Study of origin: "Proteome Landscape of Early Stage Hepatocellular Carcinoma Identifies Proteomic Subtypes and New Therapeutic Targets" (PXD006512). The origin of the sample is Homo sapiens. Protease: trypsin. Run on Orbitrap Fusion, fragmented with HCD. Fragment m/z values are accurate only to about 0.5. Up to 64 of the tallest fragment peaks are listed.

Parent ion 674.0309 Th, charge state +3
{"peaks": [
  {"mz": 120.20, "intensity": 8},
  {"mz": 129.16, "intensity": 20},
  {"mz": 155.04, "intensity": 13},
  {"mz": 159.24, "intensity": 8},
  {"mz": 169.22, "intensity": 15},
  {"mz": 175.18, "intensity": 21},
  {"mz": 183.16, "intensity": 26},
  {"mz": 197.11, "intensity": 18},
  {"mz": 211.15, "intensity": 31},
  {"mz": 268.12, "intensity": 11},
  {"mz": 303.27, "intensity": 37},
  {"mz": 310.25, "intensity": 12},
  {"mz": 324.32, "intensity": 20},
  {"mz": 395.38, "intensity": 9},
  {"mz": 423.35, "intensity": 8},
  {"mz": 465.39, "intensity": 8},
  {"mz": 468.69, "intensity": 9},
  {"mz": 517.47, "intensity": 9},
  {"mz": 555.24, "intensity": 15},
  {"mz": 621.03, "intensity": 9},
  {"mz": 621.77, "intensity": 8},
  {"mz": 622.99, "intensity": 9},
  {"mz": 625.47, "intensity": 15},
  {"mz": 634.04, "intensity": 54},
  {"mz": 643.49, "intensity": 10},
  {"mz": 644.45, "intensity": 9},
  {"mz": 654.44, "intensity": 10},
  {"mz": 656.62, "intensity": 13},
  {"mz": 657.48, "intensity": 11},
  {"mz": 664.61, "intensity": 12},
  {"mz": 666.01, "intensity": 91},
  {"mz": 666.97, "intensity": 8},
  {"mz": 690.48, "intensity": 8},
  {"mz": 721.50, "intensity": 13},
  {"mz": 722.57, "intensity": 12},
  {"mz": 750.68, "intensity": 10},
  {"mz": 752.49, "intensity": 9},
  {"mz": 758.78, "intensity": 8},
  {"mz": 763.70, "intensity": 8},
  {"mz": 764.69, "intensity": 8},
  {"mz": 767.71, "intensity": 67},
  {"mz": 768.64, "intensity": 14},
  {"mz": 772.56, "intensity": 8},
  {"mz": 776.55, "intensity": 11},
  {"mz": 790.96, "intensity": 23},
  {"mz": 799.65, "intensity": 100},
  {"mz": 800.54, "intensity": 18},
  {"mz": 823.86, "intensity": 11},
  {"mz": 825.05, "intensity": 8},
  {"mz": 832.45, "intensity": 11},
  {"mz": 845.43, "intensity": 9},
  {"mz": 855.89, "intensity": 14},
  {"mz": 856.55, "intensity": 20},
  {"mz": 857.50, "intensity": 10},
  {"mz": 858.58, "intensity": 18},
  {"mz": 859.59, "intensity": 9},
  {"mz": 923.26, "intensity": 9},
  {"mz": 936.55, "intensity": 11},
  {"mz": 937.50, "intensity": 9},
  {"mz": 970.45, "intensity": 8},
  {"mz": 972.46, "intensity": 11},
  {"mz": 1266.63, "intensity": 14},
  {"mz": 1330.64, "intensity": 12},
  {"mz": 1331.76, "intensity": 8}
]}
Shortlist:
- VPILPGLPM[+15.9949]NNHGNYIVR (99%)
Formula: C91H146N26O24S
Explained intensity: 35%
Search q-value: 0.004
Taxon: Homo sapiens
Observed mass: 2019.071 Da
Specificity: one end was not made by the enzyme
Peaks accounted for: 799.65 y14(2+), 666.01 y11(2+), 175.18 y1, 197.11 b2, 858.58 y7, 169.22 a2, 855.89 y15(2+), 721.50 y6, 1330.64 y11, 310.25 b3, 972.46 y8, 859.59 y7 isotope, 395.38 a4, 1331.76 y11 isotope, 423.35 b4, 690.48 b7